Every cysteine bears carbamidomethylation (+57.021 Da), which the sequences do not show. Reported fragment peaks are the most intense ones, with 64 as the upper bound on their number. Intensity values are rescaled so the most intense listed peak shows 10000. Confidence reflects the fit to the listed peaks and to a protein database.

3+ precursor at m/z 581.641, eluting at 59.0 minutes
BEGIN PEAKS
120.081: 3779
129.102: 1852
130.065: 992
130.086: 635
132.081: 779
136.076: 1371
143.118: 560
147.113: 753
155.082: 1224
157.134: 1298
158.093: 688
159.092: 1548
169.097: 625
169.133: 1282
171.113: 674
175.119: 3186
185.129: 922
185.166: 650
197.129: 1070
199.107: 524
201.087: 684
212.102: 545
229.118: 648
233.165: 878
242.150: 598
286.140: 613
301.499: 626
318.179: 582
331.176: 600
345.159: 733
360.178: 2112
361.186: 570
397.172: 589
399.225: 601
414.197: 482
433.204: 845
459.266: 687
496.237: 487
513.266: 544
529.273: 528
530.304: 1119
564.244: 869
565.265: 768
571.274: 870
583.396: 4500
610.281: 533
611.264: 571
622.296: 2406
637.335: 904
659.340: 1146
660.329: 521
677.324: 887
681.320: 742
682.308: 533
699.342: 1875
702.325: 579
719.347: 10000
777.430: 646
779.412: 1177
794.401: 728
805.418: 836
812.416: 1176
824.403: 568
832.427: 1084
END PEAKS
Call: QLGDVDAIVIPGGFGER
Confidence in the match: confident
Modifications: none; Share of listed intensity explained: 52%; Backbone bonds with an ion: 9 of 16; Protein's organism: Streptomyces peucetius; Stretches of unproven order: Q1-L2, G3-D4, D6-I8, G12-F14, G15-E16
Interpreted peaks:
BEGIN PEAKS
120.081: 3779 immonium F
129.102: 1852 ?
130.065: 992 ?
130.086: 635 ?
132.081: 779 ?
136.076: 1371 ?
143.118: 560 internal-LG-CO
147.113: 753 ?
155.082: 1224 internal-PG
157.134: 1298 internal-AI-CO
158.093: 688 y1-NH3
159.092: 1548 ?
169.097: 625 ?
169.133: 1282 ?
171.113: 674 internal-LG
175.119: 3186 y1
185.129: 922 internal-AI
185.166: 650 ?
197.129: 1070 ?
199.107: 524 ?
201.087: 684 ?
212.102: 545 internal-PGG
229.118: 648 ?
233.165: 878 ?
242.150: 598 b2
286.140: 613 internal-LGD
301.499: 626 ?
318.179: 582 ?
331.176: 600 ?
345.159: 733 ?
360.178: 2112 y7++
361.186: 570 y3
397.172: 589 b4-NH3
399.225: 601 internal-VDAI
414.197: 482 b4
433.204: 845 ?
459.266: 687 ?
496.237: 487 b5-NH3
513.266: 544 b5
529.273: 528 ?
530.304: 1119 ?
564.244: 869 ?
565.265: 768 ?
571.274: 870 ?
583.396: 4500 ?
610.281: 533 b6-H2O
611.264: 571 b6-NH3
622.296: 2406 y6
637.335: 904 ?
659.340: 1146 ?
660.329: 521 ?
677.324: 887 ?
681.320: 742 b7-H2O
682.308: 533 b7-NH3
699.342: 1875 ?
702.325: 579 y7-NH3
719.347: 10000 y7
777.430: 646 ?
779.412: 1177 ?
794.401: 728 b8-H2O
805.418: 836 ?
812.416: 1176 b8
824.403: 568 ?
832.427: 1084 y8
END PEAKS

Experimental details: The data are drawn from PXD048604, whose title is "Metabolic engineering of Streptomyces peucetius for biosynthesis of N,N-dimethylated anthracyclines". Derived from Streptomyces peucetius subsp. caesius. Biomass lysed in SDS buffer, chloroform-methanol precipitation, RapiGest, DTT/iodoacetamide, trypsin digestion, StageTip C18 desalting; nanoLC (HSS T3 C18) on Q Exactive HF, positive DDA, MaxQuant LFQ. Cleavage enzyme: trypsin. Setup: Q Exactive HF, HCD.